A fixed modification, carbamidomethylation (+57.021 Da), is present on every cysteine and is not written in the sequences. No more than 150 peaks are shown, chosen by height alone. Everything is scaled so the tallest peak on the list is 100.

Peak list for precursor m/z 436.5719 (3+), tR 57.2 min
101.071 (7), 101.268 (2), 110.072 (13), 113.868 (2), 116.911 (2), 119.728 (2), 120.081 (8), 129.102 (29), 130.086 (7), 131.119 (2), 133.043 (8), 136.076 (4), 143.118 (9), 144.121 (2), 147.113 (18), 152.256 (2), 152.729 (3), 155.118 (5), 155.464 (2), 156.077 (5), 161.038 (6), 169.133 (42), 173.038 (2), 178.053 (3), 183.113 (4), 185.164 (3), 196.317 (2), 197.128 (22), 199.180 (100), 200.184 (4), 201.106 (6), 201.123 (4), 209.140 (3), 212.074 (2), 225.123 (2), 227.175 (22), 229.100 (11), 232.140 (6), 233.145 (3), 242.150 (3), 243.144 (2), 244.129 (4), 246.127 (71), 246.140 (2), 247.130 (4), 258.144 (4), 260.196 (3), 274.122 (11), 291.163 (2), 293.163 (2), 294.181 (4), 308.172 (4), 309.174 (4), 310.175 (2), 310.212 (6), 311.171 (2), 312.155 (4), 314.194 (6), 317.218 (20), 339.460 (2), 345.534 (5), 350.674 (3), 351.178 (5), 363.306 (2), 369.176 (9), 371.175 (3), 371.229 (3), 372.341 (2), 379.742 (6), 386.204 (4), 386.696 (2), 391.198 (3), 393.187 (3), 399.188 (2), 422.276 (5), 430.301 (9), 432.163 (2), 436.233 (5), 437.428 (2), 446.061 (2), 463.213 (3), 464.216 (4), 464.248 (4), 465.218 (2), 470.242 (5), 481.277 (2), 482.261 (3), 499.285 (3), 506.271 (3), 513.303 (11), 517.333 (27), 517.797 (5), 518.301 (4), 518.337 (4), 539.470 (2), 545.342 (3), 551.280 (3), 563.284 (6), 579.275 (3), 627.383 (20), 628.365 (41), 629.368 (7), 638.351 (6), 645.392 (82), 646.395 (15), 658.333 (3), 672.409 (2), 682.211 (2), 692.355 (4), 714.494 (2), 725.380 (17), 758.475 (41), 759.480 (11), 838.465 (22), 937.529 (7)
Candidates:
1. CLPVLSTDKFK | 0.98
Mods: only the fixed ones
Calculated mass: 1306.6955 Da
Precursor mass error: -1.3 ppm
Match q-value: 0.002
Taxon: Sus scrofa
Observed mass: 1306.694 Da
Cleavage: one end was not made by the enzyme
Fragment assignments: 120.081 is Imm-F, 129.102 is y1-H2O, 130.086 is y1-NH3, 133.043 is a1, 147.113 is y1, 246.127 is a2, 247.130 is a2 13C, 274.122 is b2, 294.181 is y2, 310.212 is internal LPV, 345.534 is y9+++, 371.175 is b3, 391.198 is internal DKF, 422.276 is y3, 470.242 is b4, 517.797 is y9++, 518.301 is y9++ 13C, 638.351 is y5, 725.380 is y6, 838.465 is y7, 937.529 is y8

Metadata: The sample material stems from Sus scrofa domesticus. Sample details: material: cerebellar synaptosome AMPA receptor complexes; treatment: GluA4 nanobody (Nb74) pull-down. The proteins underwent trypsin digestion. Fragmentation was carried out by HCD, with Q Exactive Plus as the instrument.